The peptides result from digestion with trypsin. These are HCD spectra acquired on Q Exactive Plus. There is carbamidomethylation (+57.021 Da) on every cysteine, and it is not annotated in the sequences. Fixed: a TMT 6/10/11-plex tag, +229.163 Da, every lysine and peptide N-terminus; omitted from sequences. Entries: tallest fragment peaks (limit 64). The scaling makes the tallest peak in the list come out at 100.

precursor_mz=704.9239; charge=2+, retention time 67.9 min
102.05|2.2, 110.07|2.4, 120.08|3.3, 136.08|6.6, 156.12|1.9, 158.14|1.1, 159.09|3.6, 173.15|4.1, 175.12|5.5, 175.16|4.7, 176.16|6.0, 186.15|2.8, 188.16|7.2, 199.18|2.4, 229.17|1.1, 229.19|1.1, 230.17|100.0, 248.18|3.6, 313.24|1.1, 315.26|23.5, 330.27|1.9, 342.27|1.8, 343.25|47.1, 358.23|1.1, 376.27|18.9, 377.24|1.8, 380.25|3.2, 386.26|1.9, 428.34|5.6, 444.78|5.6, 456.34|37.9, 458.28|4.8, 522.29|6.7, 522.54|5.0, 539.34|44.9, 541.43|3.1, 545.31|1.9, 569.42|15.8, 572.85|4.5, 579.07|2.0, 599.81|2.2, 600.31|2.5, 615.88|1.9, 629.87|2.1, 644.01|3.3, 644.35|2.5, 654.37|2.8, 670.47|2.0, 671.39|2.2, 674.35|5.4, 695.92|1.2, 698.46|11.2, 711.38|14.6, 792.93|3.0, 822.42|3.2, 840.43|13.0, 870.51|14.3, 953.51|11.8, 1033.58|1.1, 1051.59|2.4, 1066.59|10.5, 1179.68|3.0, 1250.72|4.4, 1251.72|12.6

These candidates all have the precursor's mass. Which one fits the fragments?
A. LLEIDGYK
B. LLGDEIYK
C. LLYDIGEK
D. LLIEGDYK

LLIEGDYK (D).

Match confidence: very high
Annotated peaks:
102.05 imm. E
136.08 imm. Y
230.17 cleaved tag
315.26 a_1
343.25 b_1
376.27 y_1
428.34 a_2
456.34 b_2
539.34 y_2
541.43 a_3
569.42 b_3
654.37 y_3
670.47 a_4
695.92 parent-H2O²⁺
698.46 b_4
711.38 y_4
822.42 y_5-H2O
840.43 y_5
870.51 b_6
953.51 y_6
1033.58 b_7
1066.59 y_7